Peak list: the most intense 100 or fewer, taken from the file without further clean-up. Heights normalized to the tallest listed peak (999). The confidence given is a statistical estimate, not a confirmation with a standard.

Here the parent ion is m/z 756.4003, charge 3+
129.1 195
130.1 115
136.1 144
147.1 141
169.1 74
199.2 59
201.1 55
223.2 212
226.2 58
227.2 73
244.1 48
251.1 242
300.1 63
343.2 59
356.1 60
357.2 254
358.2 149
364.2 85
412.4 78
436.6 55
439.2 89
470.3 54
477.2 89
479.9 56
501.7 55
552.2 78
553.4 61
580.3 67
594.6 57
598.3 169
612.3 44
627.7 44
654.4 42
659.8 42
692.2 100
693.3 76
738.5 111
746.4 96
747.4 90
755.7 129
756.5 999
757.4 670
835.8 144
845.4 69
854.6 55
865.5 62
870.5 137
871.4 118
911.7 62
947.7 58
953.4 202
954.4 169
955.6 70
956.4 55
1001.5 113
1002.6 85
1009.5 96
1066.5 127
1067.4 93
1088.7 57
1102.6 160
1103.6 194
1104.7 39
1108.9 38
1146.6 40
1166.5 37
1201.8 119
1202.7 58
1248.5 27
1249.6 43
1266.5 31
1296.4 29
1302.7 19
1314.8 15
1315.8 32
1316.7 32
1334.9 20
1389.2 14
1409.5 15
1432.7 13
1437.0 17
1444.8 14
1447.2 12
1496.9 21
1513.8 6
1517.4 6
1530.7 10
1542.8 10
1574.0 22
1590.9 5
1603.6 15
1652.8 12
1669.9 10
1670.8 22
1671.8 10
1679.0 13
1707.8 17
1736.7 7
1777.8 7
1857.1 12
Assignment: HIMSEPEEIVTMSGQKLPLK
Reliability: 95%
Close rivals: none found
Calculated monoisotopic mass: 2266.1701 Da | Error: +3.9 ppm | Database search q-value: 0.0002 | Precursor neutral mass: 2266.179 Da | Residues whose order the peaks leave open: H1-I2, M3-E5, P6-E8, S13-K16, P18-L19
What each peak is: y1-H2O 129.1; y1 147.1; a2 223.2; b2 251.1; y3 357.2; b3-H2O or y6++ 364.2; y12+++ 439.2; y4 470.3; b8++ 477.2; y10++ 552.2; y5 or b5 598.3; y15++ or b15++ 835.8; y8 870.5; b8 953.4; y9 1001.5; y9 isotope 1002.6; b9 1066.5; b9 isotope 1067.4; y10 1102.6; y11 1201.8; y11 isotope 1202.7; b11-H2O 1248.5; b11 1266.5; y12 1314.8; y15 1669.9

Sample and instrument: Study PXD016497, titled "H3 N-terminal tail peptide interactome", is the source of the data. This sample is of Xenopus laevis origin. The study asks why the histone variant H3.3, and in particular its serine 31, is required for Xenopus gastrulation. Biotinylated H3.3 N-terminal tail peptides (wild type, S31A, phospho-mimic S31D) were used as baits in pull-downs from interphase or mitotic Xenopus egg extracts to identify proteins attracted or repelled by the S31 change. Experimental condition: material: egg extract; extract: biotinylated H3.3 N-terminal tail peptide pull-down, streptavidin beads. Protease for the digest: trypsin. Measured on Orbitrap Fusion (HCD). Fragments were measured at unit resolution, so match them within 0.5 m/z.